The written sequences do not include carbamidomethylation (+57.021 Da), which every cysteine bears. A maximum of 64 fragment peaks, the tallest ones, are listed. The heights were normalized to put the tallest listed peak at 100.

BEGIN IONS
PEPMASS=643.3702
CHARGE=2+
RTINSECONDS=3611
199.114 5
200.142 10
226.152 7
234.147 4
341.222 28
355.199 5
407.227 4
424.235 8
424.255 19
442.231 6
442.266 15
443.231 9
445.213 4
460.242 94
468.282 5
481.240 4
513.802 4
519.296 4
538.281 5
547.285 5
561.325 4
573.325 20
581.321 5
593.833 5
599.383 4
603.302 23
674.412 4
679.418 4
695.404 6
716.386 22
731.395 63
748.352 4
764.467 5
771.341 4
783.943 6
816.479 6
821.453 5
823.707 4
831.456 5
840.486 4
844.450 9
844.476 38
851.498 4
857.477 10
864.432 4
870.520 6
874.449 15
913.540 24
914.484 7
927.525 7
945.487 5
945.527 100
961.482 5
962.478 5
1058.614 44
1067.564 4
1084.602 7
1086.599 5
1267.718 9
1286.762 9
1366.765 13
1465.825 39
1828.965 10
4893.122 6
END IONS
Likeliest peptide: NLITLSALPESK
Confidence in the match: near certain, 99%
Mods: none; Calculated monoisotopic mass: 1284.7289 Da; Neutral mass: 1284.726 Da; Stretches of unproven order: N1-L2, S6-A7, P9-E10, S11-K12
Peak assignments:
a2: 200.142
y2: 234.147
b3: 341.222
b4-H2O: 424.255
y4-H2O: 442.231
b4: 442.266
y4: 460.242
y5: 573.325
b7-H2O: 695.404
y7: 731.395
y8: 844.476
y9-H2O: 927.525
y9: 945.527
y10: 1058.614

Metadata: Sample origin: Adineta vaga. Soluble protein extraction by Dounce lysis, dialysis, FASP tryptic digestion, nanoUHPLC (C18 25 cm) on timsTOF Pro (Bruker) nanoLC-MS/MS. Experimental condition: material: whole animal soluble protein extract. Proteolytic enzyme: trypsin. For these measurements the instrument was timsTOF Pro.